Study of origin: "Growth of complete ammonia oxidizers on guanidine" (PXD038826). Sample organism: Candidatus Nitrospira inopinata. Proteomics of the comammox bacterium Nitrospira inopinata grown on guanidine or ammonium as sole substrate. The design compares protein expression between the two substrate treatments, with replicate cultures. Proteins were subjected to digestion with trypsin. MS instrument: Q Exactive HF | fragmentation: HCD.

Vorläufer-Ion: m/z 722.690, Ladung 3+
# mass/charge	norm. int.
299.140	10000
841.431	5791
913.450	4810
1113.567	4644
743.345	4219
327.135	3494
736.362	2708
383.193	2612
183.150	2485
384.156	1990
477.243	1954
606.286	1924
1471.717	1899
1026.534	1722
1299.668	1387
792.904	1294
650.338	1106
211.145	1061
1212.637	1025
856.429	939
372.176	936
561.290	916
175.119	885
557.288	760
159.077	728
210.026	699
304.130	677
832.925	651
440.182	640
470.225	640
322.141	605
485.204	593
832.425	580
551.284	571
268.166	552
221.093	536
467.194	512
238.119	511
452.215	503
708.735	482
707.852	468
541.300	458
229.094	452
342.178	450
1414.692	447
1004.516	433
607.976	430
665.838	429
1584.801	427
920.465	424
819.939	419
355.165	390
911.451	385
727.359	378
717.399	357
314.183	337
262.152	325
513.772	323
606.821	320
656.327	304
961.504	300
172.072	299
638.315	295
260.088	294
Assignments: 175.12 -> y1 +R; 262.15 -> y2 +S; 477.24 -> y4 +SQ; 606.29 -> y5 +E; 743.35 -> y6 +H; 372.18 -> y6^2; 856.43 -> y7 +I; 913.45 -> y8 +G; 1026.53 -> y9 +L; 513.77 -> y9^2; 1113.57 -> y10 +S; 557.29 -> y10^2; 1212.64 -> y11 +V; 606.82 -> y11^2; 1299.67 -> y12 +S; 650.34 -> y12^2; 1414.69 -> y13 +D; 707.85 -> y13^2; 1471.72 -> y14 +G; 736.36 -> y14^2; 1584.80 -> y15 +L; 792.90 -> y15^2; 841.43 -> y16^2 +P; 920.47 -> y18^2 +GT; 327.14 -> b2 +YY; 384.16 -> b3 +G; 485.20 -> b4 +T; 727.36 -> y14-H2O^2; 832.43 -> y16-H2O^2; 832.93 -> y16-NH3^2; 467.19 -> b4-H2O; 299.14 -> a2; 159.08 -> int. GT; 183.15 -> int. PL-CO; 211.15 -> int. PL; 221.09 -> int. YG; 260.09 -> int. GDS; 268.17 -> int. PLG; 304.13 -> int. YGT-H2O; 322.14 -> int. YGT; 383.19 -> int. PLGD; 470.23 -> int. PLGDS
Ranking: {"YYGTPLGDSVSLGIHESQSR": 0.99}
Modified residues: none | Molecular formula: C94H144N26O33 | Matched intensity: 87% | Bond coverage: 17 of 19 | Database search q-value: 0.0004 | Order not shown by the fragments: S17-Q18